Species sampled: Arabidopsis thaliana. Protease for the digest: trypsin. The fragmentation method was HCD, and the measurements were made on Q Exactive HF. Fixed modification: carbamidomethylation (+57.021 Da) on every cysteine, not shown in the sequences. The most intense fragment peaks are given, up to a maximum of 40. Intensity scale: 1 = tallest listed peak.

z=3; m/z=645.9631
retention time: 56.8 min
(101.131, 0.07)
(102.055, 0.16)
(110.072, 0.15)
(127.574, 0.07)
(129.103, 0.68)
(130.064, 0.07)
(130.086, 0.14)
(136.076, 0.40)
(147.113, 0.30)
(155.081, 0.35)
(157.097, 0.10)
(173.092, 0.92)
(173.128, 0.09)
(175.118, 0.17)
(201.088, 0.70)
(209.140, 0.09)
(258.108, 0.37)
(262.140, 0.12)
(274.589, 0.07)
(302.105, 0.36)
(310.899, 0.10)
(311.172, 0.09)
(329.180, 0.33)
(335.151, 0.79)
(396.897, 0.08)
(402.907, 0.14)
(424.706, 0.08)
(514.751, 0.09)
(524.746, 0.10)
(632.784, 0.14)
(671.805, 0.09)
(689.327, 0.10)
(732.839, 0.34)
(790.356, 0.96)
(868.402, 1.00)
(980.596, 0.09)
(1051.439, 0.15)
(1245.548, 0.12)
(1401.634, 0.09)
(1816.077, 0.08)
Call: AEGVDSLSEAELREDCR (confidence 0.99)
Calculated mass: 1934.8640 Da
Explained intensity: 64%
Cleavages seen: 10 of 16
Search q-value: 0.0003
Precursor neutral mass: 1934.867 Da
Peak identities:
102.055  Imm-E
129.103  int GV-CO
157.097  int GV
173.092  a2
175.118  y1
201.088  b2
258.108  b3
335.151  y2
424.706  y6^2+
524.746  y8^2+
632.784  y10^2+
689.327  y11^2+
732.839  y12^2+
790.356  y13^2+
868.402  y15^2+